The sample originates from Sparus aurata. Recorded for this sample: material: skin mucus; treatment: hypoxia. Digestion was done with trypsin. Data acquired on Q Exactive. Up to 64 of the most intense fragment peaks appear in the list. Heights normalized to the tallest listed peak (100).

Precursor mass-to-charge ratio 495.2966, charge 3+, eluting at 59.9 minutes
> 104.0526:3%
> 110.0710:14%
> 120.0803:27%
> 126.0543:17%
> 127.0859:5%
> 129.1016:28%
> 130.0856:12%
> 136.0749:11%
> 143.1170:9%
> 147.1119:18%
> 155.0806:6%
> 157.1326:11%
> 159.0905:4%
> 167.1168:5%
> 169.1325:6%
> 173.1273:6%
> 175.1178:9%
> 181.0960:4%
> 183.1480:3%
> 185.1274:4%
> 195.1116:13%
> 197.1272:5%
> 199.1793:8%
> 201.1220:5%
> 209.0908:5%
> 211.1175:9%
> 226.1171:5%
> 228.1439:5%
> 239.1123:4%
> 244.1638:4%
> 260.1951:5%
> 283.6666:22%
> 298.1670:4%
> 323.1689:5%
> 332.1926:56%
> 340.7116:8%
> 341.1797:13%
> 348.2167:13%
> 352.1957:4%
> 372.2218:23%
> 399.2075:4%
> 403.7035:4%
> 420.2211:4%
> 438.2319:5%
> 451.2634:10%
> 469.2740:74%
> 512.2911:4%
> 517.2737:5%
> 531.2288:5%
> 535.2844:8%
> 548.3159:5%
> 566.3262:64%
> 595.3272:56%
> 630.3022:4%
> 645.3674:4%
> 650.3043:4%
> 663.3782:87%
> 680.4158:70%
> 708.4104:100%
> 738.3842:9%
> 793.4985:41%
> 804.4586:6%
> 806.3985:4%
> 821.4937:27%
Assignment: ARPVGGGLLPPPPGAK, probability 0.99
Modifications: none
Calculated mass: 1482.8671 Da
Cleavages seen: 8 of 15
Protein match: NECAP endocytosis associated 2 (NECAP2, A0A671THZ0)
Protein positions: 176-191
Species: Sparus aurata
Precursor neutral mass: 1482.868 Da
Order not shown by the fragments: A1-R2, P3-G7, P13-A15
Peak identities: int. PG-CO (127.0859) | y1-H2O+ (129.1016) | y1-NH3+ (130.0856) | y1+ (147.1119) | int. PG (155.0806) | int. PP-CO (167.1168) | int. PV-CO (169.1325) | int. PP (195.1116) | int. PV (197.1272) | y2-NH3+ (201.1220) | b2-NH3+ (211.1175) | int. PGA (226.1171) | b2+ (228.1439) | y6++ (283.6666) | b7++ (298.1670) | int. PPGA (323.1689) | y7++ (332.1926) | y4+ (372.2218) | int. PPPGA (420.2211) | b10-NH3++ (451.2634) | y5+ (469.2740) | int. PPPPGA (517.2737) | b12-NH3++ (548.3159) | y6+ (566.3262) | b7+ (595.3272) | y7+ (663.3782) | a8+ (680.4158) | b8+ (708.4104) | a9+ (793.4985) | b9+ (821.4937)